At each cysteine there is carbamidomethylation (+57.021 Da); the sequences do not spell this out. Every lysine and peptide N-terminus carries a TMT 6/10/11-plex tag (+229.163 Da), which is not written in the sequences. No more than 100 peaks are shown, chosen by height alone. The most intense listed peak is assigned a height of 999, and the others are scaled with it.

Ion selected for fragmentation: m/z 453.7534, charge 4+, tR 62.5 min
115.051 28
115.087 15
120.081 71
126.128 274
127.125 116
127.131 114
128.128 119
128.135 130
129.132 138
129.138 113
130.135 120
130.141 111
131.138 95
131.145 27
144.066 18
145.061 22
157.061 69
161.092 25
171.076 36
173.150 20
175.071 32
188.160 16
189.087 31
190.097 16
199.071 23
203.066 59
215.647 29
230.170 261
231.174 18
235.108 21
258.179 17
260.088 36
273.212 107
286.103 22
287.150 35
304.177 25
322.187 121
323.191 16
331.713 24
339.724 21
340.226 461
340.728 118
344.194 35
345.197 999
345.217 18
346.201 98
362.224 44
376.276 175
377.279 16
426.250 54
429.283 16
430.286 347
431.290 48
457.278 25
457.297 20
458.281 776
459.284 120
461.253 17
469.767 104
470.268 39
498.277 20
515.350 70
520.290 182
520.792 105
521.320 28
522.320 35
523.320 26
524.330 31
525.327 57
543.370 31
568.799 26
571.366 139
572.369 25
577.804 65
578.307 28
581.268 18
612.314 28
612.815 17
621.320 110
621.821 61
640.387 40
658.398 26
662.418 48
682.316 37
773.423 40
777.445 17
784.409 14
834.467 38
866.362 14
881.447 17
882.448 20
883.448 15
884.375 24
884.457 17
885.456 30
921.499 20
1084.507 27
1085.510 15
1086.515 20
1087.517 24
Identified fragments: 376.276 = y1 +K; 340.226 = y3(2+) +FR; 426.250 = y5(2+) +GD; 469.767 = y6(2+) +S; 520.290 = y7(2+) +T; 577.804 = y8(2+) +D; 621.320 = y9(2+) +S; 345.197 = b1 +D; 458.281 = b2 +I; 571.366 = b3 +I; 658.398 = b4 +S; 773.423 = b5 +D; 515.350 = y2-NH3; 258.179 = y2-NH3(2+); 662.418 = y3-NH3; 331.713 = y3-NH3(2+); 777.445 = y4-NH3; 834.467 = y5-NH3; 921.499 = y6-NH3; 461.253 = y6-NH3(2+); 568.799 = y8-H2O(2+); 612.314 = y9-H2O(2+); 640.387 = b4-H2O; 430.286 = a2; 543.370 = a3; 145.061 = int SG; 161.092 = int TS-CO; 171.076 = int TS-H2O; 175.071 = int SD-CO; 189.087 = int TS; 203.066 = int SD; 260.088 = int SGD; 304.177 = int FR; 120.081 = Imm-F; 230.170 = cleaved tag; 126.128 = reporter ion; 127.125 = reporter ion; 127.131 = reporter ion; 128.128 = reporter ion; 128.135 = reporter ion; 129.132 = reporter ion; 129.138 = reporter ion; 130.135 = reporter ion; 130.141 = reporter ion; 131.138 = reporter ion; 131.145 = reporter ion; 231.174 = cleaved tag M+1; 340.728 = y3(2+) M+1; 346.201 = b1 M+1; 377.279 = y1 M+1; 431.290 = a2 M+1; 459.284 = b2 M+1; 470.268 = y6(2+) M+1; 520.792 = y7(2+) M+1; 572.369 = b3 M+1; 578.307 = y8(2+) M+1; 612.815 = y9-H2O(2+) M+1; 621.821 = y9(2+) M+1
Best candidate: DIISDTSGDFRK [very strong, 99%]
Chemical formula: C73[13C]8H132N18[15N]2O26
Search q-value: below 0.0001
Measured neutral mass: 1810.984 Da
Stretches of unproven order: G8-D9, F10-R11

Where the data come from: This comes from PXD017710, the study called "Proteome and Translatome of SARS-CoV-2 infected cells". The specimen is from Homo sapiens. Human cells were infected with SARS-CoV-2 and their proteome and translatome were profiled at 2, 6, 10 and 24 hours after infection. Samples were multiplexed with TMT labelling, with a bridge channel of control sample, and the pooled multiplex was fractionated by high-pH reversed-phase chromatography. Sample details: run type: fraction series; material: cells; fraction: 4. Digestion protease: trypsin. The fragmentation method was HCD, and the measurements were made on Q Exactive HF.